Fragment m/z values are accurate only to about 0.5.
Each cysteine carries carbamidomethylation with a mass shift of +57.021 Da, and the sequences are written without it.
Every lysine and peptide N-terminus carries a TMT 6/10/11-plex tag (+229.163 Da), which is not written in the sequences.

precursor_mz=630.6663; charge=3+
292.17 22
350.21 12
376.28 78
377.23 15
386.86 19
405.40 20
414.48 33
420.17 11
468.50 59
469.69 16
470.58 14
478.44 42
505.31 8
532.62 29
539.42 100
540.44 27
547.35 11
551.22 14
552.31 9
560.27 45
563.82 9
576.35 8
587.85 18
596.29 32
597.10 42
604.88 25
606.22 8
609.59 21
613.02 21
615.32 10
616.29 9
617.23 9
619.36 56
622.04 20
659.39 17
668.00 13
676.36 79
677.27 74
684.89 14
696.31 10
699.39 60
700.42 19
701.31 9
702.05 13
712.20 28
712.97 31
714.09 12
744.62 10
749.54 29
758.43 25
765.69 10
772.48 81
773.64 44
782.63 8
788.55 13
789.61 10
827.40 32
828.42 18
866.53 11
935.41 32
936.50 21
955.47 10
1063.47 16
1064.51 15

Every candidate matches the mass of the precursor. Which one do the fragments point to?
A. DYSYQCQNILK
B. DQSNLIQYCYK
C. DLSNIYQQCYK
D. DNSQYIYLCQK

Answer: C
Matched b and y fragment ions: 3 for A, 7 for B, 14 for C and 3 for D.

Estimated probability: 99%
Fragment matches: 350.21 (y3^2), 376.28 (y1), 377.23 (y1 13C), 386.86 (b5^2), 414.48 (y4^2), 468.50 (b6^2), 478.44 (y5^2), 539.42 (y2), 540.44 (y2 13C), 560.27 (y6^2), 596.29 (b8^2), 659.39 (b4), 676.36 (b9^2), 699.39 (y3), 700.42 (y3 13C), 772.48 (b5), 827.40 (y4), 828.42 (y4 13C), 935.41 (b6), 936.50 (b6 13C), 955.47 (y5), 1063.47 (b7)